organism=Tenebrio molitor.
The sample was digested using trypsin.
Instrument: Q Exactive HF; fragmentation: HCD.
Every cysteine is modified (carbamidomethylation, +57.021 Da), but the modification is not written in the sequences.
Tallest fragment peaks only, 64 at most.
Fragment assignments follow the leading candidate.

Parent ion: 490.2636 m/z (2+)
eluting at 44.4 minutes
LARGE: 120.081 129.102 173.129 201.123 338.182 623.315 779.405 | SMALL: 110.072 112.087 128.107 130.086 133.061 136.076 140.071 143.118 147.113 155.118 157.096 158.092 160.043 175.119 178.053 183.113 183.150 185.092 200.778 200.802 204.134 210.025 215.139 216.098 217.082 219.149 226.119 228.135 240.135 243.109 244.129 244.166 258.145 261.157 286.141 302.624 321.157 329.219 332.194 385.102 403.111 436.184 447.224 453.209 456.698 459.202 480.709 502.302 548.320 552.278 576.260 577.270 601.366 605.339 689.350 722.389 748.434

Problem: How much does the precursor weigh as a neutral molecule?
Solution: First m/z − 1.00728, then × 2: 978.513 Da.

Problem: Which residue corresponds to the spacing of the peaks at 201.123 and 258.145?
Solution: Delta = 57.022; match: glycine (G) (residue mass 57.021).

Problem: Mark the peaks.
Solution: 175.119 y1 +R, 338.182 y2 +Y, 453.209 y3 +D, 552.278 y4 +V, 623.315 y5 +A, 722.389 y6 +V, 779.405 y7 +G, 201.123 b2 +TV, 258.145 b3 +G, 158.092 y1-NH3, 321.157 y2-NH3, 436.184 y3-NH3, 183.113 b2-H2O, 240.135 b3-H2O, 173.129 a2, 129.102 int VG-CO, 157.096 int VG, 228.135 int GVA, 286.141 int AVD, 112.087 Imm-R-NH3, 136.076 Imm-Y

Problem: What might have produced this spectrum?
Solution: {"TVGVAVDYR": "99%"}

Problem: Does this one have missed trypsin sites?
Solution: No site was missed.

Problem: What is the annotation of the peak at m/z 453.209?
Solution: Ion y3 is the peak at m/z 453.209: the last 3 residues (DYR), charge 1+.

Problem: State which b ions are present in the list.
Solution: b2 and b3.

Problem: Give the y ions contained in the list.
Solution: y1, y2, y3, y4, y5, y6 and y7.